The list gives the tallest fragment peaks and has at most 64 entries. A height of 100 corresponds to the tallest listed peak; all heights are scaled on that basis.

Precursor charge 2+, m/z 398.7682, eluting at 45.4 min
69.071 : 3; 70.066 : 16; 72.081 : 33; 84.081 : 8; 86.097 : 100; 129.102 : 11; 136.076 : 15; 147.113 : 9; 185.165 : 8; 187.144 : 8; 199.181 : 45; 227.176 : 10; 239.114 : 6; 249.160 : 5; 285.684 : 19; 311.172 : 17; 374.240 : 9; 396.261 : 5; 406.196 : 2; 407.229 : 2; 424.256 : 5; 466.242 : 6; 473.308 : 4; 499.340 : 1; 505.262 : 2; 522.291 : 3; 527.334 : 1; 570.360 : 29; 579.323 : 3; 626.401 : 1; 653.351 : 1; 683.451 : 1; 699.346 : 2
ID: ILPVNLK
Chance of being right: 50%
Competing matches: LLPVNLK [50%]
Precursor neutral mass: 795.522 Da
Marked peaks for the first candidate: 70.066 Imm-P, 72.081 Imm-V, 84.081 Imm-K-NH3, 86.097 Imm-L/I, 129.102 y1-H2O, 147.113 y1, 199.181 a2, 227.176 b2, 285.684 y5++, 311.172 internal PVN, 374.240 y3, 424.256 internal LPVN, 473.308 y4, 570.360 y5, 683.451 y6

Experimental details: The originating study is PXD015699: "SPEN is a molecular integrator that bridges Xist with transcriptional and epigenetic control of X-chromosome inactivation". Source organism: Mus musculus. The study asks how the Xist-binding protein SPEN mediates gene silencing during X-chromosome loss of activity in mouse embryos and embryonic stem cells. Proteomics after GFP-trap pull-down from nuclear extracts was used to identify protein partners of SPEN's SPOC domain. Sample details: material: nuclear extract; extract: GFP-trap immunoprecipitate. Digestion protease: trypsin. Fragmentation by HCD; spectra measured on Q Exactive HF-X.